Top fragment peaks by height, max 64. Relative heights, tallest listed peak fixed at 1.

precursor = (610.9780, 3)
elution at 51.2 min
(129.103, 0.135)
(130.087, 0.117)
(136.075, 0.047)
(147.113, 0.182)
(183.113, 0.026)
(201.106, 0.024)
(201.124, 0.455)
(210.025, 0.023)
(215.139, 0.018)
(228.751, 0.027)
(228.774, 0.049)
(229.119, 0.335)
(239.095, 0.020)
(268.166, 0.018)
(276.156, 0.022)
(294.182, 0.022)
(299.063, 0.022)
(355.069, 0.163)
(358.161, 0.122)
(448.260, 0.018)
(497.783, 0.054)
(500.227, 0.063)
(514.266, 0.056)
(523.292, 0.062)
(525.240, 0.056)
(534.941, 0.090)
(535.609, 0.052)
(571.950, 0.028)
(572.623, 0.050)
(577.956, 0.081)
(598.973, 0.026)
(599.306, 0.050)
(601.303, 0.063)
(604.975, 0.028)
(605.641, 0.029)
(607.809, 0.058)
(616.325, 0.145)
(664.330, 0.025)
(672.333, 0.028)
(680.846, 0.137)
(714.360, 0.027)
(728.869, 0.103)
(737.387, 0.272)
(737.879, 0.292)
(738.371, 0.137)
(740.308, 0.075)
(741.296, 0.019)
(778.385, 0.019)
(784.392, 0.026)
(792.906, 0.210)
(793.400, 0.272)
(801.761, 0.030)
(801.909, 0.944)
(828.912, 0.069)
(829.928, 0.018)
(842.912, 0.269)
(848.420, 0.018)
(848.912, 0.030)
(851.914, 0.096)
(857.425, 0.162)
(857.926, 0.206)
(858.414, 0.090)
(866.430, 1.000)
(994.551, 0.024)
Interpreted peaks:
147.113	y1 +K
276.156	y2 +E
523.292	y8 2+
616.325	y10 2+ +GE
680.846	y11 2+ +E
737.387	y12 2+ +L
801.909	y13 2+ +E
534.941	y13 3+
866.430	y14 2+ +E
577.956	y14 3+
229.119	b2 +VE
358.161	b3 +E
714.360	b12 2+
778.385	b13 2+ +Q
842.912	b14 2+ +E
129.103	y1-H2O
130.087	y1-NH3
607.809	y10-NH3 2+
672.333	y11-NH3 2+
728.869	y12-NH3 2+
792.906	y13-H2O 2+
793.400	y13-NH3 2+
857.425	y14-H2O 2+
201.124	a2
604.975	p-H2O 3+
857.926	y14-H2O 2+ isotope
Top hit: VEELEGERSRLEQEK
Certainty: 99%
Modified residues: none
Precursor mass error: +0.1 ppm
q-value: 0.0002
Protein: Mitotic spindle assembly checkpoint protein MAD1 (Mad1l1, Q9WTX8)
Taxon: Mus musculus
Neutral mass: 1829.912 Da
Stretches of unproven order: G6-E7, R8-E12

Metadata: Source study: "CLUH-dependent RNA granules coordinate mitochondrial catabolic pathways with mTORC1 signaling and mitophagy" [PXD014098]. Source species: Mus musculus. The sample: material: primary hepatocytes; genotype: liver-specific Cluh knockout. Peptides were produced with trypsin as the protease. Spectra were acquired by HCD fragmentation; the instrument was Q Exactive.